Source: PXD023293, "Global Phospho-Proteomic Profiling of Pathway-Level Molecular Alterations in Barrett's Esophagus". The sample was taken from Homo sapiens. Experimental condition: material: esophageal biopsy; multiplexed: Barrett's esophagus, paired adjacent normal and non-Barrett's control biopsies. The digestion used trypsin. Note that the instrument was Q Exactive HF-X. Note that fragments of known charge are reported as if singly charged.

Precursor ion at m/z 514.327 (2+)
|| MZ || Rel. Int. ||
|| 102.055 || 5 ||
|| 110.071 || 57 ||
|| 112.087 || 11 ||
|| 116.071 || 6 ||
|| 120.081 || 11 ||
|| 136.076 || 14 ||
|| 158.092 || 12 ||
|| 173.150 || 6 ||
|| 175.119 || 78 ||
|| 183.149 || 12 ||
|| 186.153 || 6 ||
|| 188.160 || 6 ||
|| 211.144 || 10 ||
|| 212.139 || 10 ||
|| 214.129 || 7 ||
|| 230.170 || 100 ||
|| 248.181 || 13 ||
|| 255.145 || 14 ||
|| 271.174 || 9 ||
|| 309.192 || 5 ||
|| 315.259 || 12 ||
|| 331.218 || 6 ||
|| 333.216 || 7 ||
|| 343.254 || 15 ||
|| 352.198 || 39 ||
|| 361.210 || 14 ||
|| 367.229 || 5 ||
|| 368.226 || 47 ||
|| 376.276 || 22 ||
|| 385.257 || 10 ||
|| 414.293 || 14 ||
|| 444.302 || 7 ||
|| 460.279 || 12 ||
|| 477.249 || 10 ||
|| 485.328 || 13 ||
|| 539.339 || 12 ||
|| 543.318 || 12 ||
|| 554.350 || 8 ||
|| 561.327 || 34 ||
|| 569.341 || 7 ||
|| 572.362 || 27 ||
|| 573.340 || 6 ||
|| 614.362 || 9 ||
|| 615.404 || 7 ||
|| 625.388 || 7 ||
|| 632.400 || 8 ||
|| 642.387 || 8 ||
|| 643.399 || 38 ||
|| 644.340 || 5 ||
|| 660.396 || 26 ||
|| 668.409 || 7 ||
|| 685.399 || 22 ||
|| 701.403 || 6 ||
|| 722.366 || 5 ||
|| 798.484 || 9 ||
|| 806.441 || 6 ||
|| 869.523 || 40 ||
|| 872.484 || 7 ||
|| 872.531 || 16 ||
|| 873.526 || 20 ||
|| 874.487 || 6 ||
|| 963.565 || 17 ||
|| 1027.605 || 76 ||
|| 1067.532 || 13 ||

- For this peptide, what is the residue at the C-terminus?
  Arginine, written R.

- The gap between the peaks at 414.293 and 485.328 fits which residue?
  The interval measures 71.035 and matches alanine (A), residue mass 71.037.

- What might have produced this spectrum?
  {"(+229.16)-LAASAPLR": 0.98}

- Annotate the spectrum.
  immonium R-NH3	112.087
y1-NH3	158.092
y1	175.119
tag ion	230.170
y2-NH3	271.174
a1	315.259
b1	343.254
y3-NH3	368.226
y3	385.257
b2	414.293
b3	485.328
b4-H2O	554.350
b4	572.362
y6	614.362
a5	615.404
b5-H2O	625.388
b5	643.399
y7	685.399

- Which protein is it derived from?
  Embryonal Fyn-associated substrate (EFS, O43281), residues 494 to 501.

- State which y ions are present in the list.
  y1, y3, y6 and y7.

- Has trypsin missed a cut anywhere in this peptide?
  None present.

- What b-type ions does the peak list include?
  b1, b2, b3, b4 and b5.